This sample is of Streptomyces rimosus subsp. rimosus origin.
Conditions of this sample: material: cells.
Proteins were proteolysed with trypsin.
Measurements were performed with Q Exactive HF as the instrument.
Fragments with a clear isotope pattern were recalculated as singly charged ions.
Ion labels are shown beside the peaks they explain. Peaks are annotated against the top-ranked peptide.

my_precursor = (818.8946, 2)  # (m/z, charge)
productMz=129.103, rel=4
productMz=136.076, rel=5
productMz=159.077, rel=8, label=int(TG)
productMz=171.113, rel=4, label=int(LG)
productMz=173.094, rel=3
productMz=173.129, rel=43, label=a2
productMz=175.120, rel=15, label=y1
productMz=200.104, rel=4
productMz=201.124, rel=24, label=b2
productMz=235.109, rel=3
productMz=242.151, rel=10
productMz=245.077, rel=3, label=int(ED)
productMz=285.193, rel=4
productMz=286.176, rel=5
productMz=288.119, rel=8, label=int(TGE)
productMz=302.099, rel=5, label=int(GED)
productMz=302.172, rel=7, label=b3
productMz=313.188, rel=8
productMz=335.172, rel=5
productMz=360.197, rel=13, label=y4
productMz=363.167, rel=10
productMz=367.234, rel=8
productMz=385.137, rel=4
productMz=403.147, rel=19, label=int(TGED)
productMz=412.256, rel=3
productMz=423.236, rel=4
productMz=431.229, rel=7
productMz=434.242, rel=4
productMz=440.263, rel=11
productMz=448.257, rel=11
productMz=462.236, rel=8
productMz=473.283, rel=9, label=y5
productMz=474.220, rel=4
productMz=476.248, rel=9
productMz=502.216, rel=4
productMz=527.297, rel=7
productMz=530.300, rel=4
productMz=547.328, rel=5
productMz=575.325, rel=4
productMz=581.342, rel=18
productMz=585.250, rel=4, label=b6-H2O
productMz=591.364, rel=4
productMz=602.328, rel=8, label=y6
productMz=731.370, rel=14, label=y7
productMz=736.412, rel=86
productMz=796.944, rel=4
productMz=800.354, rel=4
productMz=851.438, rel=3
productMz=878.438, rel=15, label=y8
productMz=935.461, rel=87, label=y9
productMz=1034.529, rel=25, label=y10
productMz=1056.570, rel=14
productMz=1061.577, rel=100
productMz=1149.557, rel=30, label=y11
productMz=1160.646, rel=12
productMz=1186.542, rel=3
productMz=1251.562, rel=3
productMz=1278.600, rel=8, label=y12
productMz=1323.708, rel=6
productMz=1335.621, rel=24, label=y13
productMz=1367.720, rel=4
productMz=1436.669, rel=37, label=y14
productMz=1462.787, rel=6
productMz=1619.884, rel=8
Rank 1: TVTGEDVGFEELGGAR
Confidence: near certain
Modifications: none
Mass error: +0.4 ppm
Explained intensity: 49%
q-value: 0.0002
Protein match: Propionyl-CoA carboxylase beta chain 5 (accD2, A0ABY3Z0A5)
Measured neutral mass: 1635.775 Da